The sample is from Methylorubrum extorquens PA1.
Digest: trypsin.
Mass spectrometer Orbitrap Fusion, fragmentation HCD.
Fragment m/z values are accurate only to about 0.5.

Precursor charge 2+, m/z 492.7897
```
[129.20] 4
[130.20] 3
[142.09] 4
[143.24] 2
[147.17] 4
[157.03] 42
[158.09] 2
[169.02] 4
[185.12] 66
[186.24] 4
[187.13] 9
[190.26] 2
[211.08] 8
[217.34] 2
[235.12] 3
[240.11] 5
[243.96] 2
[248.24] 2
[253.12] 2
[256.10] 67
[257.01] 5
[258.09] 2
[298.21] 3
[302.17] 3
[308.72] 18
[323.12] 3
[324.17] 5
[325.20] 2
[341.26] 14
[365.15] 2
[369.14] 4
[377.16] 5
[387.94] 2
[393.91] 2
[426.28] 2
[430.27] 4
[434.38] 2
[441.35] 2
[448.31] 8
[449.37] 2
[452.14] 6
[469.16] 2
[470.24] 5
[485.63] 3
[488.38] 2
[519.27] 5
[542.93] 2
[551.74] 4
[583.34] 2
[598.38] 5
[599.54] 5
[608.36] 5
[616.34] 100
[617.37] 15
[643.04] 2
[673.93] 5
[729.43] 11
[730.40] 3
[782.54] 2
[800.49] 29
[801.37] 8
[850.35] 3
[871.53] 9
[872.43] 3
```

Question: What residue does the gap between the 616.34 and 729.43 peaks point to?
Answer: Gap of 113.09 observed, consistent with residue mass 113.08 for leucine or isoleucine (L/I).

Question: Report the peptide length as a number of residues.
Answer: 10 residues long.

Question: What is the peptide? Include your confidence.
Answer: LAALPAATEK [secure, 99%]

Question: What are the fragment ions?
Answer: {"y1-H2O": 129.20, "y1": 147.17, "a2": 157.03, "b2": 185.12, "b3": 256.10, "y6++": 308.72, "a4": 341.26, "y3": 377.16, "y4-H2O": 430.27, "y6-H2O": 598.38, "b7": 608.36, "y6": 616.34, "y6 13C": 617.37, "y7": 729.43, "y7 13C": 730.40, "y8": 800.49, "y8 13C": 801.37, "y9": 871.53, "y9 13C": 872.43}

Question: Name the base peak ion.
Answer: That's y6 at m/z 616.34, in other words the last 6 residues (PAATEK), charge 1+.

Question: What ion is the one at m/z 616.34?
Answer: m/z 616.34 is y6: the last 6 residues (PAATEK), charge 1+.

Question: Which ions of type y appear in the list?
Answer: y1, y3, y6, y7, y8 and y9.